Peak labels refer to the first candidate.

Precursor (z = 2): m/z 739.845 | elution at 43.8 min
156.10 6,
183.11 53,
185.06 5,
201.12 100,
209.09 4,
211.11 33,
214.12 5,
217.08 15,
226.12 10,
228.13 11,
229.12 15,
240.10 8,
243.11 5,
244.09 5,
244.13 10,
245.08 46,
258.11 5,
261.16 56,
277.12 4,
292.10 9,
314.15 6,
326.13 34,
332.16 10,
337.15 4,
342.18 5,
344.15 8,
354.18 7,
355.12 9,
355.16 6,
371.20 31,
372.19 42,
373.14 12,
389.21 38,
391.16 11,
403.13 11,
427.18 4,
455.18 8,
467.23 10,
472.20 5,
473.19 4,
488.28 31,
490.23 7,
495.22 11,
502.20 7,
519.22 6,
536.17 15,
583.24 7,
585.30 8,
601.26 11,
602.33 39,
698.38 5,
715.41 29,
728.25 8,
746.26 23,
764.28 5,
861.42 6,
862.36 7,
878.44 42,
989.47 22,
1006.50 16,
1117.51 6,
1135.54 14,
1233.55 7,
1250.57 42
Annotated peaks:
261.16 y2 +NK
389.21 y3 +Q
488.28 y4 +V
602.33 y5 +N
715.41 y6 +L
878.44 y7 +M[Dioxidation]
1006.50 y8 +Q
1135.54 y9 +E
1250.57 y10 +D
229.12 b2 +EV
344.15 b3 +D
473.19 b4 +E
764.28 b6 +QM[Dioxidation]
244.13 y2-NH3
371.20 y3-H2O
372.19 y3-NH3
585.30 y5-NH3
698.38 y6-NH3
861.42 y7-NH3
989.47 y8-NH3
1233.55 y10-NH3
211.11 b2-H2O
326.13 b3-H2O
455.18 b4-H2O
583.24 b5-H2O
746.26 b6-H2O
201.12 a2
214.12 int NV
217.08 int DE-CO
228.13 int LN
240.10 int EQ-H2O
243.11 int QN
245.08 int DE
258.11 int EQ
277.12 int M[Dioxidation]L
292.10 int QM[Dioxidation]
342.18 int NVQ
355.12 int DEQ-H2O
373.14 int DEQ
391.16 int M[Dioxidation]LN
472.20 int VDEQ
519.22 int QM[Dioxidation]LN
536.17 int DEQM[Dioxidation]
Best match: EVDEQM[Dioxidation]LNVQNK, probability 0.80; or EVDEQM[Dioxidation]INVQNK, probability 0.10
The I/L forms fit the peaks equally well.

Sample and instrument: The peptides come from proteins digested with trypsin. Spectrometer: Q Exactive.